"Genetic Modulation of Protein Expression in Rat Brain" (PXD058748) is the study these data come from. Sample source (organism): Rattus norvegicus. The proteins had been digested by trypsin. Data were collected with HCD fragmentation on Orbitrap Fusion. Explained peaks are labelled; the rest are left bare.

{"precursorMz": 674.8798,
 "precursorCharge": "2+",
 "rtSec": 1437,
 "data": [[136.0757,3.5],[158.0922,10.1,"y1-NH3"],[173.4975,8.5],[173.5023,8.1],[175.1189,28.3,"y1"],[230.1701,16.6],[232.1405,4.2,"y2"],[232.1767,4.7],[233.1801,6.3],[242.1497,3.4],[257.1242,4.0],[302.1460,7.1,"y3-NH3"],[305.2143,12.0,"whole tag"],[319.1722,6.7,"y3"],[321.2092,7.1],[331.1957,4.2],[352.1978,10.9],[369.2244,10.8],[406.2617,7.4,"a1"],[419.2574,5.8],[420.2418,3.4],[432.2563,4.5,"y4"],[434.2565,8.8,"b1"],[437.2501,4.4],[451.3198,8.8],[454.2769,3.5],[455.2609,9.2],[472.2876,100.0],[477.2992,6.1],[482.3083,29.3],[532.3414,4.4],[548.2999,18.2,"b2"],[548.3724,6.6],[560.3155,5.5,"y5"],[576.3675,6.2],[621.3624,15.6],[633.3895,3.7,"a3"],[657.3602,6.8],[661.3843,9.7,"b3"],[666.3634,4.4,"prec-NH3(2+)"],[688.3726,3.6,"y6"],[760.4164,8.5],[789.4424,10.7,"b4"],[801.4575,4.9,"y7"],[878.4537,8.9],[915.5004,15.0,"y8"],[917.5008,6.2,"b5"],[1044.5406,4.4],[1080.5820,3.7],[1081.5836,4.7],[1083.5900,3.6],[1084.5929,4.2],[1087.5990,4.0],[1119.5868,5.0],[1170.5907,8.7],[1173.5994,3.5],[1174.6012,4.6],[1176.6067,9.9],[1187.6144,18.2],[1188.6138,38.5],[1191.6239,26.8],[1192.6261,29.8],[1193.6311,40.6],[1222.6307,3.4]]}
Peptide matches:
1. (tmtpro)-ENLQQISGR 99%
Modified residues: a TMTpro tag on the N-terminus
Formula: C50[13C]7H98N16[15N]2O19
Bonds covered: 8 of 8
Source protein: Dystrophin (Dmd, P11530)
Taxon: Rattus norvegicus
Observed mass: 1347.745 Da
Order not fixed by the main ion series: none